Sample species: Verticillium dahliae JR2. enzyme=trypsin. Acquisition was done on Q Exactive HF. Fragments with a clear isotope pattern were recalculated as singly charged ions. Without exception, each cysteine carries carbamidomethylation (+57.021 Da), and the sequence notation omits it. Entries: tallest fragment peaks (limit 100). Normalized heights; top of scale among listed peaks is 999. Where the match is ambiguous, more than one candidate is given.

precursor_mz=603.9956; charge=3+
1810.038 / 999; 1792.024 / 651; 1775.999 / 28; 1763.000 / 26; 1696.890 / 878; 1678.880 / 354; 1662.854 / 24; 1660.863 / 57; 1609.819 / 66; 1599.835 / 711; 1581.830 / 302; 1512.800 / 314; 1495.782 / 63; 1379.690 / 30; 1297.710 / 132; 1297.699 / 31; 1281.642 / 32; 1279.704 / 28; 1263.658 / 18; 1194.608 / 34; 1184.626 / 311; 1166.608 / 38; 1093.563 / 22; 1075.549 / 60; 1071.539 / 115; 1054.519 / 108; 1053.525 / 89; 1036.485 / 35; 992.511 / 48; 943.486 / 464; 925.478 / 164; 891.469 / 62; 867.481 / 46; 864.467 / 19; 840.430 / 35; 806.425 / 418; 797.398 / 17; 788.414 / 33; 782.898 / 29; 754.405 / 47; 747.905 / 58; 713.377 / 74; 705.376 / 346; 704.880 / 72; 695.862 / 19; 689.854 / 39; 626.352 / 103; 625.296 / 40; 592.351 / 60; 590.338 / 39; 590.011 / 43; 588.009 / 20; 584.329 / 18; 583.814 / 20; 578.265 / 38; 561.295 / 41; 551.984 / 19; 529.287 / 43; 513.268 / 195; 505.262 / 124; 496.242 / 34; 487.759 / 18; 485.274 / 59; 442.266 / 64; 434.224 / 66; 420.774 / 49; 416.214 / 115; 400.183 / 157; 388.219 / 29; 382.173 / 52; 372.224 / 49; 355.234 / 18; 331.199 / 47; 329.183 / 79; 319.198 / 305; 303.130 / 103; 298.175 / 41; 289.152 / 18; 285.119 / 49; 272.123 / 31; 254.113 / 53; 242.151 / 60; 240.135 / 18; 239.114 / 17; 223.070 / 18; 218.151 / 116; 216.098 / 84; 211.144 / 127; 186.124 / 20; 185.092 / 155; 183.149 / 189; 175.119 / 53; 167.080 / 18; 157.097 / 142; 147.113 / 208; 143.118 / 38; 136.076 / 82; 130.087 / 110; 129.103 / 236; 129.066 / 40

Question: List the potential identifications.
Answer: LPSSQILQHTTVADTAK
How sure: near certain

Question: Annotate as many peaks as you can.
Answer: 147.113 is y1 | 218.151 is y2 | 319.198 is y3 | 434.224 is y4 | 505.262 is y5 | 705.376 is y7 | 806.425 is y8 | 943.486 is y9 | 1071.539 is y10 | 1184.626 is y11 | 1297.710 is y12 | 1512.800 is y14 | 1599.835 is y15 | 1696.890 is y16 | 211.144 is b2 | 298.175 is b3 | 513.268 is b5 | 626.352 is b6 | 129.103 is y1-H2O | 130.087 is y1-NH3 | 416.214 is y4-H2O | 788.414 is y8-H2O | 925.478 is y9-H2O | 1053.525 is y10-H2O | 1054.519 is y10-NH3 | 1166.608 is y11-H2O | 583.814 is y11-H2O(2+) | 1279.704 is y12-H2O | 704.880 is y13-NH3(2+) | 1495.782 is y14-NH3 | 747.905 is y14-H2O(2+) | 1581.830 is y15-H2O | 1678.880 is y16-H2O | 840.430 is y16-NH3(2+) | 496.242 is b5-NH3 | 183.149 is a2 | 485.274 is a5 | 157.097 is internal PS-CO | 167.080 is internal PS-H2O | 185.092 is internal PS | 216.098 is internal SQ | 239.114 is internal HT | 242.151 is internal QI | 254.113 is internal PSS-H2O | 272.123 is internal PSS | 285.119 is internal SSQ-H2O | 303.130 is internal SSQ | 329.183 is internal SQI | 355.234 is internal QIL | 400.183 is internal PSSQ | 442.266 is internal SQIL